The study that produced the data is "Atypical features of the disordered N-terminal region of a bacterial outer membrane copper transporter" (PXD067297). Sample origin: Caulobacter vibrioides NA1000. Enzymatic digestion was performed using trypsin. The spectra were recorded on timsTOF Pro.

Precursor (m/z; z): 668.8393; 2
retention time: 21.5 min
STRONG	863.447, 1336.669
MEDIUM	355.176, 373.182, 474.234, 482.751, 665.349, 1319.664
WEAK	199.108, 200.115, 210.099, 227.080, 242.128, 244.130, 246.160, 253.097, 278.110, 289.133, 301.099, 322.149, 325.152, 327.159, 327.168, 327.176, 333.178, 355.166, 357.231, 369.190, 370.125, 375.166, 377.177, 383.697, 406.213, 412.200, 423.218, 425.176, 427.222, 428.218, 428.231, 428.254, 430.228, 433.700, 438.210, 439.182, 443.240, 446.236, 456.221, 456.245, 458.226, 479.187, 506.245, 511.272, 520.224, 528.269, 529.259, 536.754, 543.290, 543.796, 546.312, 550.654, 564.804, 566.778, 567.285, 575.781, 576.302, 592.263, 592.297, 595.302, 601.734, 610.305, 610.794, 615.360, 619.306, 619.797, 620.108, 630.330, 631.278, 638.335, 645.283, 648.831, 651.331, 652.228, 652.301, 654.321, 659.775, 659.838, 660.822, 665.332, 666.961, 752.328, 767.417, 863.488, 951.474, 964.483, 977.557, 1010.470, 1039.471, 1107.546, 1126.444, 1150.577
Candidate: VSWTPTPGAAGHR, 0.99
Modified residues: none
Mass error: -3.2 ppm
Protein match: M28 Zn-Peptidase (CCNA_00933, A0A0H3C4Z2)
Protein positions: 385-397
Observed mass: 1335.664 Da
Order not shown by the fragments: P7-G8, A9-R13
Fragment annotation: internal TP at 199.11, internal TPGA at 327.17, y7++ at 333.18, b3-H2O at 355.18, b3 at 373.18, internal SWT at 375.17, y8++ at 383.70, y4-NH3 at 423.22, a4 at 446.24, b4-H2O at 456.22, b4 at 474.23, y10++ at 482.75, y5 at 511.27, y11-H2O++ at 566.78, y11-NH3++ at 567.29, y11++ at 575.78, y12-H2O++ at 610.31, y12-NH3++ at 610.79, y12++ at 619.31, b6-H2O at 654.32, precursor-H2O++ at 659.84, y7 at 665.35, y9 at 863.45, y10 at 964.48, y11 at 1150.58, precursor at 1336.67